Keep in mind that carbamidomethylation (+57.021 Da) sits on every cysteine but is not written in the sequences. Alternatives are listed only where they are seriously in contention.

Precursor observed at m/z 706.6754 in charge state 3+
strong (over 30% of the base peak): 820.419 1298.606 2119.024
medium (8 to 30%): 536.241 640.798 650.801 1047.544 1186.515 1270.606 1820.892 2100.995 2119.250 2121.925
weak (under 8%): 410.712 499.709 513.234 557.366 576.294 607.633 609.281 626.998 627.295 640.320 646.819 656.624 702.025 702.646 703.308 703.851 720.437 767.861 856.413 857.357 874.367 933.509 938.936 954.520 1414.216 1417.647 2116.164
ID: SHYEEGPGK(+86.04)NLPFSVENK
Posterior probability: 0.40
Precursor neutral mass: 2117.004 Da
Fragment ions:
y(7): 820.419
b(11): 1298.606
a(11): 1270.606
b(9)^2: 536.241
b(11)-H2O^2: 640.798
y(9): 1047.544
y(8): 933.509
y(5): 576.294
y(7)^2: 410.712
y(16)-NH3^2: 938.936
b(15)-NH3^2: 856.413
b(8): 857.357

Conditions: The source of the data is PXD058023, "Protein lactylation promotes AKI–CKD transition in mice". The sample originates from Mus musculus. Recorded for this sample: material: kidney. Proteins were cut into peptides with trypsin. Instrument | timsTOF Pro. Multiply charged fragments may be listed at their singly charged m/z, since the data were charge-deconvoluted.